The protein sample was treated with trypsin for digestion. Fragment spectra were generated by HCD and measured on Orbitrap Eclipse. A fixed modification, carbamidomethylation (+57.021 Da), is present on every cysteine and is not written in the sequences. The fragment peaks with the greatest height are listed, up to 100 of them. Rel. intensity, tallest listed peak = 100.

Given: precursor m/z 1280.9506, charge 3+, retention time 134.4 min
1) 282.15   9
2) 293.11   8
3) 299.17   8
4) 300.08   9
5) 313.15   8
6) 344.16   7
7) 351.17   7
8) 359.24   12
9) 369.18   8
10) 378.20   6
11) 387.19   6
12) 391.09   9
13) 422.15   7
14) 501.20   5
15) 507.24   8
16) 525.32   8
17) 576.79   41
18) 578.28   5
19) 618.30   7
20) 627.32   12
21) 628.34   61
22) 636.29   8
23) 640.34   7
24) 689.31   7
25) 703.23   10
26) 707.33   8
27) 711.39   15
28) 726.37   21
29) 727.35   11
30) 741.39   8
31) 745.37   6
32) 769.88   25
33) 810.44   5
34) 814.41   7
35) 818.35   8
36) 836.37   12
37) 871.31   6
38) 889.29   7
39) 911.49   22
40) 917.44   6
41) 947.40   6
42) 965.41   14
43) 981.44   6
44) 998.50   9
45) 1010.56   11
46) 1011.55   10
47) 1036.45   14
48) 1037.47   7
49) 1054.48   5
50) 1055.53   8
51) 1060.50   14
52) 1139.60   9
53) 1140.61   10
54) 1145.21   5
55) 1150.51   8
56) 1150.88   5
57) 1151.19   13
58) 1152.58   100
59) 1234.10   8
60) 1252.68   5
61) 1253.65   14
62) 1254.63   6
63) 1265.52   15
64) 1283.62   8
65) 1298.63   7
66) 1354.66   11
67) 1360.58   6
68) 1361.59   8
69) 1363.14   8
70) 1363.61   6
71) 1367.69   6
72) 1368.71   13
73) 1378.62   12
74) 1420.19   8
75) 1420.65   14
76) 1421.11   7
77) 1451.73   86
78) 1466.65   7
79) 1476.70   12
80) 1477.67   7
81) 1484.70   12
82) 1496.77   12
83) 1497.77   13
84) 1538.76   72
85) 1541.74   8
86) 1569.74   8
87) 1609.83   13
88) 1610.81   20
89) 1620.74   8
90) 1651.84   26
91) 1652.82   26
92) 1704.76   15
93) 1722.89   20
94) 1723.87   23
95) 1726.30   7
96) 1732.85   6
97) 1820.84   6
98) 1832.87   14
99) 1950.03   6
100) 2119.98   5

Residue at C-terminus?
Residue: arginine (R).

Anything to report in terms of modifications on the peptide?
None to report.

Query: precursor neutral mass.
Neutral mass = 3 × (m/z − 1.00728) = 3839.830 Da.

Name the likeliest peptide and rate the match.
TLYEEAEEANDISQQVANLAISPTTPGPSWPGDALR
Assignment confidence: secure, 99%

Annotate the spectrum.
359.24	y3 +ALR
628.34	y6 +PGD
814.41	y7 +W
998.50	y9 +PS
1055.53	y10 +G
1152.58	y11 +P
576.79	y11++
627.32	y12++ +T
1354.66	y13 +T
1451.73	y14 +P
726.37	y14++
1538.76	y15 +S
769.88	y15++
1651.84	y16 +I
1722.89	y17 +A
1950.03	y19 +NL
378.20	b3 +TLY
507.24	b4 +E
636.29	b5 +E
707.33	b6 +A
836.37	b7 +E
965.41	b8 +E
1036.45	b9 +A
1265.52	b11 +ND
1378.62	b12 +I
1820.84	b16
689.31	b6-H2O
818.35	b7-H2O
947.40	b8-H2O
1360.58	b12-H2O
1361.59	b12-NH3
293.11	internal YE
299.17	internal QVA
344.16	internal SQQ
387.19	internal SPTT
422.15	internal YEE
Looks chimeric with: DCDPNTGEIDEEGYEDEYVLEDLEVTVADHIQK, 3+, precursor 1280.56. Ions: b3 391.09, y5 640.34, b6 703.23, y7 810.44, y8 911.49, y9 1010.56, y10 1139.60